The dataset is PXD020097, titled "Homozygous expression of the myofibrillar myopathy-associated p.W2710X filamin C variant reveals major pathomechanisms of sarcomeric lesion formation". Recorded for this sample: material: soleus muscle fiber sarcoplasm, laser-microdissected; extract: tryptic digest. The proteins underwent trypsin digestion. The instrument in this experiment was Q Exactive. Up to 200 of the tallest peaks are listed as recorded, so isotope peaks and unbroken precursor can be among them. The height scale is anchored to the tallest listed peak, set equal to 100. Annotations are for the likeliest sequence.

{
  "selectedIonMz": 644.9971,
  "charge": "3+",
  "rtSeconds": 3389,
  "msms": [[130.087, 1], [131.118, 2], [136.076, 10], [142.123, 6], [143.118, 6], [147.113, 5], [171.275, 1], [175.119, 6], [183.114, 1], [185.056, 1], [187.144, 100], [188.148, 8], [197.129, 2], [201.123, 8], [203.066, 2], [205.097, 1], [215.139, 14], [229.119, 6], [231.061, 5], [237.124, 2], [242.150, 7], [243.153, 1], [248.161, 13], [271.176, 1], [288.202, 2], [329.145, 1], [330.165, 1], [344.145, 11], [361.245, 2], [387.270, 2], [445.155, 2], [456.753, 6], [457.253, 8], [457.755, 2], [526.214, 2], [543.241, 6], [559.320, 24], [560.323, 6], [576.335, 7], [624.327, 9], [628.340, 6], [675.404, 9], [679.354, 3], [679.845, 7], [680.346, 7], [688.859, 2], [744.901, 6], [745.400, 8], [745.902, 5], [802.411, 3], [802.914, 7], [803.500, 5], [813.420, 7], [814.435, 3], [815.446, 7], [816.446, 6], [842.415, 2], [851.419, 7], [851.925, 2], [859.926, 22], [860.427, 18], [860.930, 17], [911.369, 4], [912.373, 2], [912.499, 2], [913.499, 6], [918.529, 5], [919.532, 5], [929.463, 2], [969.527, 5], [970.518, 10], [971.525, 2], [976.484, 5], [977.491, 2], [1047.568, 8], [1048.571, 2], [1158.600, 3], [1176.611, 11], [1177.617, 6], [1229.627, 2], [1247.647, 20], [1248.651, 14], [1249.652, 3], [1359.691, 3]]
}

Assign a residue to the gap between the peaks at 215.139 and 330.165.
The difference is 115.026, which corresponds to aspartate (D), residue mass 115.027.

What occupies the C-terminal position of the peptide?
Lysine, K.

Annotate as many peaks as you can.
147.113 y1
248.161 y2
361.245 y3
576.335 y5
675.404 y6
803.500 y7
918.529 y8
1047.568 y9
1176.611 y10
1247.647 y11
624.327 y11^2
744.901 y13^2
802.411 y14^2
859.926 y15^2
215.139 b2
330.165 b3
130.087 y1-NH3
1158.600 y10-H2O
1229.627 y11-H2O
679.354 y12-H2O^2
679.845 y12-NH3^2
851.419 y15-NH3^2
197.129 b2-H2O
187.144 a2
201.123 internal LD-CO
203.066 internal DD-CO
229.119 internal LD
231.061 internal DD
242.150 internal LQ
329.145 internal QAE
344.145 internal LDD
445.155 internal AEED
188.148 a2+i
243.153 internal LQ+i
680.346 y12-NH3^2+i
745.400 y13^2+i
745.902 y13^2+2i
851.925 y15-NH3^2+i
860.427 y15^2+i
860.930 y15^2+2i
919.532 y8+i
1048.571 y9+i
1177.617 y10+i
1248.651 y11+i
1249.652 y11+2i

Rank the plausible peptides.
{"TLDDLQAEEDKVNTLTK": "99%"}

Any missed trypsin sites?
n = 1; after K11.

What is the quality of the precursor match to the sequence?
Since the calculated m/z is 644.9969, the error works out to +0.4 ppm.

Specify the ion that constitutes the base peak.
m/z 187.144 is identified as a2, representing the first 2 residues (TL), charge 1+, minus CO.

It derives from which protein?
Myosin-2 (Myh2, G3UW82), residues 1013 to 1029 (shared; other genes: 3).